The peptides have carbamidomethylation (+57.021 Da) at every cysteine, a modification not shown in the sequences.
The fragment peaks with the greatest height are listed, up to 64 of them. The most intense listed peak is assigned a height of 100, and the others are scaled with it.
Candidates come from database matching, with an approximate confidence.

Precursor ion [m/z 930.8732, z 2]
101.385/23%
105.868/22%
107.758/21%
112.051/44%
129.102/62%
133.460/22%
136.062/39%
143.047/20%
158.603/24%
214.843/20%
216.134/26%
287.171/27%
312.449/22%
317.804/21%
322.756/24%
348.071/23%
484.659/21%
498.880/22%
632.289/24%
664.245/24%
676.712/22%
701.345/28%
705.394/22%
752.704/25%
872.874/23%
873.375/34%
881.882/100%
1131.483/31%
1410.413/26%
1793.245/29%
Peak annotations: none made
Match: no confident match
Neutral mass: 1859.732 Da

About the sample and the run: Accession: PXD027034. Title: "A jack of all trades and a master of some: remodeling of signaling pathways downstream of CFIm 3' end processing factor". Sample: Homo sapiens. Sample details: material: cultured cells (cell line). Mass spectrometer: Q Exactive HF.